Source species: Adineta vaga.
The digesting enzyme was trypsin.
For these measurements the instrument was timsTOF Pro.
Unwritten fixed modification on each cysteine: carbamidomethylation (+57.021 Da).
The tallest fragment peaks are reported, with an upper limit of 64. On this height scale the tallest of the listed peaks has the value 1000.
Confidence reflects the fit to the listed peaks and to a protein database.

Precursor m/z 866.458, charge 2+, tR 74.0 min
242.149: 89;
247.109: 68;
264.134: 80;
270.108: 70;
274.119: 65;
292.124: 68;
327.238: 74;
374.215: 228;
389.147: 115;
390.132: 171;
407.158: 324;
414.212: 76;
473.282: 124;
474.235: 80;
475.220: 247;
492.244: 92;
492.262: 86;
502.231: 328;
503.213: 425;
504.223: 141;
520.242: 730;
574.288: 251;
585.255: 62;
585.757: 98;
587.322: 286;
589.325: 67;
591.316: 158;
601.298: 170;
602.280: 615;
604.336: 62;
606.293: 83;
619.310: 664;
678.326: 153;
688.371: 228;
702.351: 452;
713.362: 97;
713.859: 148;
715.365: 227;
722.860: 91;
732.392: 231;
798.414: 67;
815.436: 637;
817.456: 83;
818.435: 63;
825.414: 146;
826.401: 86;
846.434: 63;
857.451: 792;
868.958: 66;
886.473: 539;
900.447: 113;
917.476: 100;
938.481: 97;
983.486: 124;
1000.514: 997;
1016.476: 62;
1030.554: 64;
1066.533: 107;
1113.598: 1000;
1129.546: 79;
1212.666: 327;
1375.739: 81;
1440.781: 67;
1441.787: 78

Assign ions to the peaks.
374.215 is y3; 473.282 is y4; 587.322 is y5; 702.351 is y6; 815.436 is y7; 886.473 is y8; 1000.514 is y9; 1113.598 is y10; 1212.666 is y11; 1440.781 is y13; 407.158 is b3; 520.242 is b4; 619.310 is b5; 732.392 is b6; 846.434 is b7; 917.476 is b8; 1030.554 is b9; 798.414 is y7-NH3; 983.486 is y9-NH3; 492.244 is y9-NH3 2+; 274.119 is b2-H2O; 389.147 is b3-H2O; 390.132 is b3-NH3; 502.231 is b4-H2O; 503.213 is b4-NH3; 601.298 is b5-H2O; 602.280 is b5-NH3; 715.365 is b6-NH3; 900.447 is b8-NH3; 264.134 is a2; 591.316 is a5; 818.435 is a7; 857.451 is precursor-H2O 2+; 1441.787 is y13 13C

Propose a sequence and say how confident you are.
* QYDLVINALDNVQAR 99%

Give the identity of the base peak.
m/z 1113.598 corresponds to y10, i.e. the last 10 residues (INALDNVQAR), charge 1+.

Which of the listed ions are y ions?
y3, y4, y5, y6, y7, y8, y9, y10, y11 and y13.

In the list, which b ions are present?
b3, b4, b5, b6, b7, b8 and b9.